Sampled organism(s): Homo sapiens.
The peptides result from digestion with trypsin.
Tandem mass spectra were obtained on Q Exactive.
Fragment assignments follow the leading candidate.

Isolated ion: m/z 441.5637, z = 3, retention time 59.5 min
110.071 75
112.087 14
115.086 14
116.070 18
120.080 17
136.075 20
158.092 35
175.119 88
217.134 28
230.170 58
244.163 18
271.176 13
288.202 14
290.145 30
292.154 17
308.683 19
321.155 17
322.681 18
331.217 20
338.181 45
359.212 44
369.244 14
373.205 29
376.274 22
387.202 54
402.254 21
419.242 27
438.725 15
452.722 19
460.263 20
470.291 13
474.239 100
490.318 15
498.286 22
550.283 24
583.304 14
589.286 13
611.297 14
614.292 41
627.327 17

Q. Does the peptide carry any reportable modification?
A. Yes. Modification entry: a TMT 6/10/11-plex tag on the N-terminus.

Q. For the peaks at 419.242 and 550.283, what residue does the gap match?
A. The match is methionine (M): gap 131.041, residue mass 131.040.

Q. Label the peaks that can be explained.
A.
112.087,imm(R-NH3)
158.092,y1-NH3
175.119,y1
230.170,whole tag
271.176,y2-NH3
288.202,y2
322.681,b3^2
387.202,b4^2
419.242,y3
452.722,b5^2
498.286,b2-NH3
550.283,y4
627.327,b3-NH3

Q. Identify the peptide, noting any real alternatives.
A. [TMT6plex]-REEEMMIR
Probability correct: 99%

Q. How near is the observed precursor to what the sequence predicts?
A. The calculated m/z equals 441.5635; accordingly, the error equals +0.6 ppm.

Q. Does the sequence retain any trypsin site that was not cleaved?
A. Uncut after R1; total 1.

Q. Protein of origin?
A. Splicing factor, proline- and glutamine-rich (SFPQ, P23246), residues 574 to 581.

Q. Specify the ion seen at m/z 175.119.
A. m/z 175.119 is assigned as y1, that is, the last residue (R), charge 1+.